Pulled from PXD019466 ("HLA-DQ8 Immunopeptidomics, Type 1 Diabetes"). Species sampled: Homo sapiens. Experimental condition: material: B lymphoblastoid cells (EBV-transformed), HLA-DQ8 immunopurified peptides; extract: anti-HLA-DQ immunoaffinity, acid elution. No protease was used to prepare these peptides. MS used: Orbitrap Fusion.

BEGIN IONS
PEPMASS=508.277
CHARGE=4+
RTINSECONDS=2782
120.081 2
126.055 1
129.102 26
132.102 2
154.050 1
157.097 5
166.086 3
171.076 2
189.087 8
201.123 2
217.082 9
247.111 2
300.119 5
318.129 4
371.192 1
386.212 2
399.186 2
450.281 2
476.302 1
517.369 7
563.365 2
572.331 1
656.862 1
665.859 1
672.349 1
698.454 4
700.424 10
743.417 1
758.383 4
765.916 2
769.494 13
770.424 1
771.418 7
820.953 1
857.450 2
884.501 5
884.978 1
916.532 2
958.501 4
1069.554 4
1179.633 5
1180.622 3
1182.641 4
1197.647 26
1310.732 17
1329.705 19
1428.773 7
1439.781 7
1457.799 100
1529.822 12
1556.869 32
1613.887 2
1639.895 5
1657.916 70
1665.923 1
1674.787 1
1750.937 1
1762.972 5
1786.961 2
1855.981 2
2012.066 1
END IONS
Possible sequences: {"GVSETVFLPREDHLFRK": "very strong, 99%"}
Formula: C92H144N26O26; Monoisotopic mass: 2029.0745 Da; Intensity explained: 72%; Source protein: HLA class II histocompatibility antigen, DR alpha chain (HLA-DRA, P01903); Location: 156-172; Protein's organism: Homo sapiens; Precursor neutral mass: 2029.079 Da; Order not fixed by the main ion series: G1-V2, P9-D12, F15-K17
Fragment ions:
  120.081 Imm-F
  129.102 a2
  157.097 b2
  189.087 internal-SE-28
  201.123 internal-TV
  217.082 internal-SE
  300.119 internal-SET-18
  318.129 internal-SET
  450.281 y3
  563.365 y4
  700.424 y5
  770.424 y12-17^2+
  820.953 y13-17^2+
  884.978 y14-18^2+
  1179.633 y9-18
  1180.622 y9-17
  1197.647 y9
  1310.732 y10
  1439.781 y11-18
  1457.799 y11
  1556.869 y12
  1639.895 y13-18
  1657.916 y13
  1786.961 y14
  1855.981 y15-18